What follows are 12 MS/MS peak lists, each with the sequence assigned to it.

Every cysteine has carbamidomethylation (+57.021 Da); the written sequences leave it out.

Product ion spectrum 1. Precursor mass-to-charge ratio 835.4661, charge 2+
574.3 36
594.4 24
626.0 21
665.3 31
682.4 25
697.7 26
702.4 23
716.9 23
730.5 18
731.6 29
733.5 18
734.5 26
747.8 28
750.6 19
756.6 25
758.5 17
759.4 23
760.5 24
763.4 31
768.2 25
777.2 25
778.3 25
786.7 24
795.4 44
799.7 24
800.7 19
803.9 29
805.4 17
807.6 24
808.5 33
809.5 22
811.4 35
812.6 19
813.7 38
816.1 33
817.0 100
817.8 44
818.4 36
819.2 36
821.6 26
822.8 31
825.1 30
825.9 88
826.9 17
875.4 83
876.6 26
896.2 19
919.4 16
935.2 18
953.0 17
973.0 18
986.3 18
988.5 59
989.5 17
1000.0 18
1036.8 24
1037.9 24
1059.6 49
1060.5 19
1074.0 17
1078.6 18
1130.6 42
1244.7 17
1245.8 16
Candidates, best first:
* IAQLNAAIDSVSAQLR (0.90)
Precursor mass error: +1.1 ppm
Peak labels:
875.4  y(8)
988.5  y(9)
1059.6  y(10)
795.4  b(8)
1130.6  y(11)
574.3  y(5)
665.3  b(7)-NH3
876.6  y(8) M+1
682.4  b(7)
594.4  b(6)-NH3
760.5  y(7)
1060.5  y(10) M+1
1078.6  b(11)-H2O
1244.7  y(12)
989.5  y(9) M+1
1245.8  y(12) M+1

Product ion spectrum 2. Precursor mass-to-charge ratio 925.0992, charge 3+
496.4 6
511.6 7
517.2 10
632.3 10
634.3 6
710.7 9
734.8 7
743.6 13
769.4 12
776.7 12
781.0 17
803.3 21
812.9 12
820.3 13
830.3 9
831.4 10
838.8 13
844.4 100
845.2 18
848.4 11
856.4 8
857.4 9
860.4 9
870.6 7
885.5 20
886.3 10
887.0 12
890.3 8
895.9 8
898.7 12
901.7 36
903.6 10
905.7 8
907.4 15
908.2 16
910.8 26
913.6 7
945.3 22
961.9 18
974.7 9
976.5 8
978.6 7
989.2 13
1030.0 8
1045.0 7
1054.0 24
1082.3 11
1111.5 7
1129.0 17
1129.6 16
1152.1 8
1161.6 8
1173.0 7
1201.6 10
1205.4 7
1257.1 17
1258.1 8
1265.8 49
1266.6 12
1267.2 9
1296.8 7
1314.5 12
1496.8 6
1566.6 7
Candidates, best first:
* NEPITLEHQNNMSGGEHPGVDLQEK (0.90)
Precursor mass error: -0.6 ppm
Peak labels:
844.4  y(23)+++
1265.8  y(23)++
945.3  b(17)++
885.5  y(8)
1129.0  b(21)++
989.2  y(18)++
1314.5  b(24)++
769.4  a(7)
632.3  y(5)
517.2  y(4)
856.4  y(16)++
511.6  y(9)++

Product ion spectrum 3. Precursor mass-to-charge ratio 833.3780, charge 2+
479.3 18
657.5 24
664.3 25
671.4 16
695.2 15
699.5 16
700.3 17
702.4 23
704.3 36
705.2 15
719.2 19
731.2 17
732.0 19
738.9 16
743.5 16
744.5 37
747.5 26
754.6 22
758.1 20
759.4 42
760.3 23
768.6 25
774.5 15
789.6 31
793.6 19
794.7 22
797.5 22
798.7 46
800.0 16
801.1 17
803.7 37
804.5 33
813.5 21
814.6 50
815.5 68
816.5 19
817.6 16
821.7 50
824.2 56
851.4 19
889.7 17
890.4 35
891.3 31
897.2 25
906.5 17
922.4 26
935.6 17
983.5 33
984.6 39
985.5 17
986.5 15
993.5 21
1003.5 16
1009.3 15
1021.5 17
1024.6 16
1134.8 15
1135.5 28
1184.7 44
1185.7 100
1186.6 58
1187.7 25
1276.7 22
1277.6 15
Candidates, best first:
* [+42.0106]-MEAESNFASPALNSR (0.90)
Precursor mass error: -3.0 ppm
Peak labels:
815.5  y(8)
824.2  prec-H2O++
744.5  y(7)
704.3  b(6)
922.4  b(8)
657.5  y(6)
797.5  y(8)-H2O
816.5  y(8) M+1
851.4  b(7)
705.2  b(6) M+1
1009.3  b(9)

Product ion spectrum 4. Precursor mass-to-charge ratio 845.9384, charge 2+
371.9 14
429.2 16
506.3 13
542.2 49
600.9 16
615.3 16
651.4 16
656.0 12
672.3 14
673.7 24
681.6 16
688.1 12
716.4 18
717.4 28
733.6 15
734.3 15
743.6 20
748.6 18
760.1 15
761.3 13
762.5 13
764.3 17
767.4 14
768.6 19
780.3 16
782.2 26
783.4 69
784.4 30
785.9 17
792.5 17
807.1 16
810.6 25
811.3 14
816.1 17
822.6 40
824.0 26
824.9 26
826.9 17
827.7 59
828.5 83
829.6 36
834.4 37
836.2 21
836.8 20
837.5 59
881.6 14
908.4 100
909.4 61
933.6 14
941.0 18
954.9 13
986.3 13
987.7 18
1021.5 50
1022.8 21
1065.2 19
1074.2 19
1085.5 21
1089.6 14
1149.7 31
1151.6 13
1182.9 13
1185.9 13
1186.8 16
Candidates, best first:
* [+42.0106]-SEIGIQIPSAFDPFK (0.99)
Precursor mass error: +0.5 ppm
Peak labels:
908.4  y(8)
783.4  b(7)
909.4  y(8) M+1
1021.5  y(9)
542.2  b(5)
1149.7  y(10)
784.4  b(7) M+1
836.8  prec-H2O++
429.2  b(4)
506.3  y(4)

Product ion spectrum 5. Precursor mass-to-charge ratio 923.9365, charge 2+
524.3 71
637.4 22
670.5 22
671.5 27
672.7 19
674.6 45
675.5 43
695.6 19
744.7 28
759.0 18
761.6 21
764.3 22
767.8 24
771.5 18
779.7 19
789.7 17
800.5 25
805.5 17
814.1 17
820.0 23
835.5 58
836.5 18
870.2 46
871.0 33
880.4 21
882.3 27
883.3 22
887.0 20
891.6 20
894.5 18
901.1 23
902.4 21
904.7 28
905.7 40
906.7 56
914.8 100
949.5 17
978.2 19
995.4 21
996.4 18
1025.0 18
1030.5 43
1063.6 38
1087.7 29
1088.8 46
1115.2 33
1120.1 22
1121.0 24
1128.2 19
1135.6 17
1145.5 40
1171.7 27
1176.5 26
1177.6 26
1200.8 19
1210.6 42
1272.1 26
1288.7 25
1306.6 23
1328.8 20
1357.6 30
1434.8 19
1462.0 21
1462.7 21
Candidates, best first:
* QVFDFFNNPTIFDDK (0.99)
Precursor mass error: +0.6 ppm
Peak labels:
914.8  prec-H2O++
524.3  y(4)
835.5  y(7)
1210.6  y(10)
1063.6  y(9)
1357.6  y(11)
1306.6  b(11)-NH3
637.4  y(5) or b(5)
995.4  b(8)-NH3
880.4  b(7)-H2O
836.5  y(7) M+1
949.5  y(8)

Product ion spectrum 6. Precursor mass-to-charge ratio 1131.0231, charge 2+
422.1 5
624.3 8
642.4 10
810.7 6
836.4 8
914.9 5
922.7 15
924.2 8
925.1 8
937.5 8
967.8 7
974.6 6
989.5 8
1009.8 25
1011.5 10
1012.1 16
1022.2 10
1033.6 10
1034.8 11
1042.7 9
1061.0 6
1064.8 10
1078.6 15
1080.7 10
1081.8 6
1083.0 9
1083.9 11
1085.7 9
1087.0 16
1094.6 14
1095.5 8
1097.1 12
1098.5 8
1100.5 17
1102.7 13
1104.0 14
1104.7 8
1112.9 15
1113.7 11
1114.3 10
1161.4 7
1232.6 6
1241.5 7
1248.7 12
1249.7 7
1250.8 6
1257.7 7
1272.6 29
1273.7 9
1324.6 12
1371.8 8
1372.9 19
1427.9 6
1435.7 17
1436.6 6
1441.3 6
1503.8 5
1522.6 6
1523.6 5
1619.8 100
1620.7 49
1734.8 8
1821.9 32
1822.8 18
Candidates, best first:
* APASISDPSYGDYTYQELQR (0.99)
Precursor mass error: +1.4 ppm
Peak labels:
1619.8  y(13)
1620.7  y(13) M+1
1821.9  y(15)
1272.6  y(10)
1822.8  y(15) M+1
1100.5  y(8)
1435.7  y(11)
1324.6  b(13)
642.4  b(7)
1011.5  y(17)++
1273.7  y(10) M+1
937.5  y(7)
1734.8  y(14)
836.4  y(6)
624.3  b(7)-H2O
989.5  b(10)
1161.4  b(12)
1436.6  y(11) M+1
1522.6  y(12)
810.7  y(13)++
422.1  b(5)-H2O
1523.6  y(12) M+1

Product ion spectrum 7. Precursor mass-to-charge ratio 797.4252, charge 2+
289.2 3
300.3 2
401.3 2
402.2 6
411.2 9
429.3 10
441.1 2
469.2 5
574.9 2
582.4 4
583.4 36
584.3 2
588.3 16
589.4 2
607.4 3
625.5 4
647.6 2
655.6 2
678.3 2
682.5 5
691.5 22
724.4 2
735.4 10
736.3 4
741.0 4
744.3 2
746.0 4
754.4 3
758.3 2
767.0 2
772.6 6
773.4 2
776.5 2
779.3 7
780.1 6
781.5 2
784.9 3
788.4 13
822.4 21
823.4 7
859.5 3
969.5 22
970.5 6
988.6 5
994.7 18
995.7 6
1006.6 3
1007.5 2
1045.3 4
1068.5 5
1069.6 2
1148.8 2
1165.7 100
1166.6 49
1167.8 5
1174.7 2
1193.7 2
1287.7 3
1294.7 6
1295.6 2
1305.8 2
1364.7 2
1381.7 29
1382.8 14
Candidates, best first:
* LVSEPVFSFWLNR (0.99)
Precursor mass error: +0.5 ppm
Peak labels:
1165.7  y(9)
1166.6  y(9) M+1
583.4  y(9)++
1381.7  y(11)
691.5  y(11)++
969.5  y(7)
822.4  y(6)
588.3  y(4)
1382.8  y(11) M+1
788.4  prec-H2O++
429.3  b(4)
735.4  y(5)
411.2  b(4)-H2O
823.4  y(6) M+1
970.5  y(7) M+1
402.2  y(3)
772.6  b(7)
1294.7  y(10)
1068.5  y(8)
988.6  b(9)-H2O
736.3  y(5) M+1
625.5  b(6)
741.0  y(12)++
1006.6  b(9)
859.5  b(8)
754.4  b(7)-H2O
289.2  y(2)
1287.7  b(11)-H2O
607.4  b(6)-H2O
1069.6  y(8) M+1
1174.7  b(10)-H2O
1305.8  b(11)
589.4  y(4) M+1
1007.5  b(9) M+1
773.4  b(7) M+1
1295.6  y(10) M+1

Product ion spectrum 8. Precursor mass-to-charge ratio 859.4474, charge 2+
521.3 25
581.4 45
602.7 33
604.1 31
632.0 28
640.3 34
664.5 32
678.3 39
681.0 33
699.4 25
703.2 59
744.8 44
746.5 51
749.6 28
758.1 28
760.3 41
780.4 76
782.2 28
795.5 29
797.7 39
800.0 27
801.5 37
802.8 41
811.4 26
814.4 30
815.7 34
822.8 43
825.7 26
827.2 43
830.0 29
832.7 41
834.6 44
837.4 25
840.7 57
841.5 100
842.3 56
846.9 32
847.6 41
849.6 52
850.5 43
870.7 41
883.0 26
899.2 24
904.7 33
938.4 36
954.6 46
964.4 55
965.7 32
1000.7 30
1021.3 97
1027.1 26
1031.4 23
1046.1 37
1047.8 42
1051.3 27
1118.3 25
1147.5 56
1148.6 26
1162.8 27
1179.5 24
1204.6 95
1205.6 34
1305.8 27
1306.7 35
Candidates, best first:
* AIEVTGPNGVYVQGASR (0.90)
Precursor mass error: +0.4 ppm
Peak labels:
1204.6  y(12)
780.4  y(7)
1147.5  y(11)
938.4  b(10)
1205.6  y(12) M+1
602.7  y(12)++
782.2  b(8)
1305.8  y(13)
811.4  a(9)
1148.6  y(11) M+1

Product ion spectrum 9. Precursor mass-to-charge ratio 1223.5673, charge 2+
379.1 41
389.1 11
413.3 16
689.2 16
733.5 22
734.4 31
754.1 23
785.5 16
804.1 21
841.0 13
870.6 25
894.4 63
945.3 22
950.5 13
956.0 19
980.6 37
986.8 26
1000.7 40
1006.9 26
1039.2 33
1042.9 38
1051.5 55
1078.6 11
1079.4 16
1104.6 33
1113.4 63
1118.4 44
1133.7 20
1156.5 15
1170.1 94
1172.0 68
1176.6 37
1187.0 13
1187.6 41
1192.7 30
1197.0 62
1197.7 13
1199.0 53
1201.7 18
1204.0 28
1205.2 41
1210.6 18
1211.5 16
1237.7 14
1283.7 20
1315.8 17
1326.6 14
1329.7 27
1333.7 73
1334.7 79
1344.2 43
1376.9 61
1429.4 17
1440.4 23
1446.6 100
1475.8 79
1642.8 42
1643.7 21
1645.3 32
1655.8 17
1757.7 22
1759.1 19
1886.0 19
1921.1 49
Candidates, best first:
* SAADSEQDPVLPSASAEGTNEDKK (0.90)
Precursor mass error: +2.3 ppm
Peak labels:
1446.6  y(14)
1333.7  y(13)
1113.4  b(11)
1051.5  y(20)++
1642.8  y(16)
734.4  y(6)
870.6  y(17)-H2O++
1757.7  y(17)
1643.7  y(16) M+1
804.1  b(8)
1886.0  y(18)
1210.6  b(12)
1655.8  b(17)
1211.5  b(12) M+1
689.2  b(7)
1078.6  y(10)

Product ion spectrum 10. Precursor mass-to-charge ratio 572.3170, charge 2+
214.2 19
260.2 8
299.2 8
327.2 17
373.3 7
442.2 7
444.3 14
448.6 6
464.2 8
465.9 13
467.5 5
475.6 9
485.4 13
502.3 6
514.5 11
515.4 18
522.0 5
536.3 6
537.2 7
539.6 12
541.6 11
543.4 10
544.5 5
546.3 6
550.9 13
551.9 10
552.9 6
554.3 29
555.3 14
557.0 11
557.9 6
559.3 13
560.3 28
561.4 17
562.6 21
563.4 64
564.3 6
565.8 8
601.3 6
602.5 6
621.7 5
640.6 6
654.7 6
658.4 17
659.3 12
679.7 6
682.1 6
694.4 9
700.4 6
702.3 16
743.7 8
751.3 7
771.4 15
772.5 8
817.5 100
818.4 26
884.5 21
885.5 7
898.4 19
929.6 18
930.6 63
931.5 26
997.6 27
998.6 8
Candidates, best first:
* GGVIDEEALLK (0.99)
Precursor mass error: +1.0 ppm
Peak labels:
817.5  y(7)
563.4  prec-H2O++
930.6  y(8)
997.6  b(10)
818.4  y(7) M+1
931.5  y(8) M+1
884.5  b(9)
214.2  b(3)
515.4  y(9)++
327.2  b(4)
702.3  y(6)
771.4  b(8)
444.3  y(4)
465.9  y(8)++
299.2  a(4)
260.2  y(2)
772.5  b(8) M+1
998.6  b(10) M+1
885.5  b(9) M+1
442.2  b(5)
373.3  y(3)
700.4  b(7)

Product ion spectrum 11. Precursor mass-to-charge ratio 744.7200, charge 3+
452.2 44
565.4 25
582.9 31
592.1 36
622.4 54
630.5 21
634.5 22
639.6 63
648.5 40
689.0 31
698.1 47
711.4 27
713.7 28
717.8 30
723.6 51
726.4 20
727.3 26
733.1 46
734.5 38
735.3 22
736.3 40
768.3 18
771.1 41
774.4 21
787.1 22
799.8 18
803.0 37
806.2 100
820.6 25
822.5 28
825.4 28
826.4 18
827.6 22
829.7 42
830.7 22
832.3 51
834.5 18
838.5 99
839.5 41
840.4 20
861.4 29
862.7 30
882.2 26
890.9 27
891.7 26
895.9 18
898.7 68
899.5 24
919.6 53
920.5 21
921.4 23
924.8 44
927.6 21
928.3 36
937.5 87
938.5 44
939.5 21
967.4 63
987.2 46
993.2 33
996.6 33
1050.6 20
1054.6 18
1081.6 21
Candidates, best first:
* IKPDPDNSTITIVDTGIGM[+15.9949]TK (0.99)
Precursor mass error: +1.2 ppm
Peak labels:
806.2  b(15)++
838.5  y(8)
937.5  y(9)
622.4  y(6)
919.6  b(18)++
723.6  y(7)
698.1  b(13)++
938.5  y(9) M+1
452.2  y(4)
839.5  y(8) M+1
648.5  b(12)++
592.1  b(11)++
993.2  b(19)++
890.9  b(17)++
882.2  b(17)-H2O++
565.4  y(5)
1081.6  b(10)
1050.6  y(10)
834.5  b(16)++

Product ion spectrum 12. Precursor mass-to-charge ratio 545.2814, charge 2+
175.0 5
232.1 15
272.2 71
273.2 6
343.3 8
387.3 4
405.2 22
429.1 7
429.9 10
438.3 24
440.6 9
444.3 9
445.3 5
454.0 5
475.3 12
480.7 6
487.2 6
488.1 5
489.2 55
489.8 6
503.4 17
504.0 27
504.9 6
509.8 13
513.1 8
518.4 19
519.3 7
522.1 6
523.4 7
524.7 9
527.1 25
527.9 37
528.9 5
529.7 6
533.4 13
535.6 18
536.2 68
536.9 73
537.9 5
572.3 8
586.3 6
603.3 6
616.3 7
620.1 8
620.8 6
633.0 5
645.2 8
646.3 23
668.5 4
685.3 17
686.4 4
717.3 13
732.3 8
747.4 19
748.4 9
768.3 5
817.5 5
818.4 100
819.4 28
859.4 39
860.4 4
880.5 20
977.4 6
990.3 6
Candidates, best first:
* VDQTQLTER (0.99)
Precursor mass error: +1.9 ppm
Peak labels:
536.2  prec-H2O++
438.3  y(7)++
646.3  y(5)
405.2  y(3)
518.4  y(4)
747.4  y(6)
685.3  b(6)
444.3  b(4)
748.4  y(6) M+1
343.3  b(3)
572.3  b(5)
519.3  y(4) M+1
768.3  b(7)-H2O
175.0  y(1)
686.4  b(6) M+1
387.3  y(3)-H2O

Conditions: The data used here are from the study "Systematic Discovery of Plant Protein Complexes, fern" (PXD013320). Sample from Ceratopteris richardii. Native protein complexes of fern (Ceratopteris richardii) frond extract were separated by size exclusion chromatography to profile co-fractionating proteins. Runs are consecutive fractions of a single separation, with no treatment comparison. Protease: trypsin. Instrument of acquisition: Orbitrap Fusion. Fragment masses are of low resolution, good to about 0.5 m/z.